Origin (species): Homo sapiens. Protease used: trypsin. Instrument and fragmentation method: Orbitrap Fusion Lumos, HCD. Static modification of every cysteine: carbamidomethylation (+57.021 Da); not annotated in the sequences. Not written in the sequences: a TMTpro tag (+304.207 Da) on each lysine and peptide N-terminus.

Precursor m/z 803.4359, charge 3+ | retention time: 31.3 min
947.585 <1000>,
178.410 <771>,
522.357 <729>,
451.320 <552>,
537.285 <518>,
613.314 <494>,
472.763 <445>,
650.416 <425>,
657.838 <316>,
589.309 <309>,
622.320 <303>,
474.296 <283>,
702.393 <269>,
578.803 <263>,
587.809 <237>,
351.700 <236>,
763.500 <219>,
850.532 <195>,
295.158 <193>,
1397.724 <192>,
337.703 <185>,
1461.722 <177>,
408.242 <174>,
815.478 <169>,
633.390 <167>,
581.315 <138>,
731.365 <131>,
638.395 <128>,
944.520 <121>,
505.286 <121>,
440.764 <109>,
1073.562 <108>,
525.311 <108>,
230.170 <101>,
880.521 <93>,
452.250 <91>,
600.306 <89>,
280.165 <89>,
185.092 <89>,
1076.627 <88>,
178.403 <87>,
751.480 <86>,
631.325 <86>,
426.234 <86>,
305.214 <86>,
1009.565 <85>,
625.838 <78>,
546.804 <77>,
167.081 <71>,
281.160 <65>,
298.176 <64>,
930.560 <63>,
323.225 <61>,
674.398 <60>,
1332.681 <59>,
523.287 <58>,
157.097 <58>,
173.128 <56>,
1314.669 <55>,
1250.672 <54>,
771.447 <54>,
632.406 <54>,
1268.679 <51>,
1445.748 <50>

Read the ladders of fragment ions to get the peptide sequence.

From precursor m/z 803.4359 and charge 3+, the neutral mass comes to 2407.286 Da.

With water plus a proton (19.018) as the starting point, the y ladder from the C-terminus reads:
y1 451.320: +432.302 = K(+304.21)
y2 522.357: +71.037 = A
y3 650.416: +128.059 = Q
y4 763.500: +113.084 = L/I
y5 850.532: +87.032 = S
y6 947.585: +97.053 = P
y7 1076.627: +129.042 = E
What is left from the last y ion to MH+: 1331.67 = a gap, left open

With a proton (1.007) as the starting point, the b ladder from the N-terminus reads:
b1 452.250: +451.243 = M(+15.99) with the terminal +304.21
b2 589.309: +137.059 = H
b3 702.393: +113.084 = L/I
b4 815.478: +113.085 = L/I
b5 944.520: +129.042 = E
b6 1073.562: +129.042 = E
b(n) 1332.681: +259.119 = a gap that could be C(+57.02) + V, or M + Q
b(n) 1461.722: +129.041 = E

These singly charged ions give only part of the sequence: M[+15.9949]HLLEE<259.119>EPSLQAK. L is written for L/I.

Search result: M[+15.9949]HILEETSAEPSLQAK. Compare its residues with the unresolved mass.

TSA weighs 259.117, for the gap of 259.119.
Peptide mass: 2407.291 Da (calculated).

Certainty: very strong
Marked peaks: 947.585 -> y6+, 522.357 -> y2+, 451.320 -> y1+, 537.285 -> b6++, 472.763 -> b5++, 650.416 -> y3+, 657.838 -> b9-H2O++, 589.309 -> b2+, 622.320 -> b8-H2O++, 474.296 -> y6++, 702.393 -> b3+, 578.803 -> b7-H2O++, 587.809 -> b7++, 351.700 -> b3++, 763.500 -> y4+, 850.532 -> y5+, 295.158 -> b2++, 1397.724 -> b10-CH4SO+, 1461.722 -> b10+, 408.242 -> b4++, 815.478 -> b4+, 633.390 -> y3-NH3+, 731.365 -> b10++, 638.395 -> b3-CH4SO+, 944.520 -> b5+, 1073.562 -> b6+, 525.311 -> b2-CH4SO+, 880.521 -> b5-CH4SO+, 452.250 -> b1+, 280.165 -> internal PSL-H2O, 185.092 -> internal PS, 1076.627 -> y7+, 751.480 -> b4-CH4SO+, 631.325 -> b8++, 426.234 -> internal PSLQ, 305.214 -> cleaved tag, 1009.565 -> b6-CH4SO+, 167.081 -> internal PS-H2O, 298.176 -> internal PSL, 930.560 -> y6-NH3+, 674.398 -> a3+, 1332.681 -> b9+, 157.097 -> internal PS-CO, 1314.669 -> b9-H2O+, 632.406 -> y3-H2O+, 1268.679 -> b9-CH4SO+